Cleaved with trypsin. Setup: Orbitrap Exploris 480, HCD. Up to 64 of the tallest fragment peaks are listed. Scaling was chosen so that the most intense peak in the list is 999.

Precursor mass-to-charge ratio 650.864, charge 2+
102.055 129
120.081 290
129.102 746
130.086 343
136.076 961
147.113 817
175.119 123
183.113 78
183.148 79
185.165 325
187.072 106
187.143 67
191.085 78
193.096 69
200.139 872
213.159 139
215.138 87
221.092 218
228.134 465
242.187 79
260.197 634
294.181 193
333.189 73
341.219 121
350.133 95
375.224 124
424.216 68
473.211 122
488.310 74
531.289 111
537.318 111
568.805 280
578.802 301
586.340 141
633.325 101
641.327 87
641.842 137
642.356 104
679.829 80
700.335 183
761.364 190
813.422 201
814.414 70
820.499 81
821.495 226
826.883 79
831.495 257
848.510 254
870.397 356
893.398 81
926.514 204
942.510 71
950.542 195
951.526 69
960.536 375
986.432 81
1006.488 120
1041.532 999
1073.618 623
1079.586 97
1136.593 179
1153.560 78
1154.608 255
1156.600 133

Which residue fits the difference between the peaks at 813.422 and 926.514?
It works out to 113.092, which fits leucine or isoleucine (L/I) (residue mass 113.084).

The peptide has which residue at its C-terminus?
Lysine (K).

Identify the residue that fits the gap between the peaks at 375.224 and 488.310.
The gap equals 113.086 and corresponds to leucine or isoleucine (L/I), which has a residue mass of 113.084.

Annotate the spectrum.
y1 +K = 147.113; y2 +L = 260.197; y3 +D = 375.224; y4 +L = 488.310; b4 = 473.211; b6 +QV = 700.335; b7 +L = 813.422; b8 +L = 926.514; b9 +D = 1041.532; b10 +L = 1154.608; y1-H2O = 129.102; y1-NH3 = 130.086; y2-H2O = 242.187; b10-H2O 2+ = 568.805; parent-NH3 2+ = 642.356; internal-QVL = 341.219

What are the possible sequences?
SRNDQVLLDLK (firm)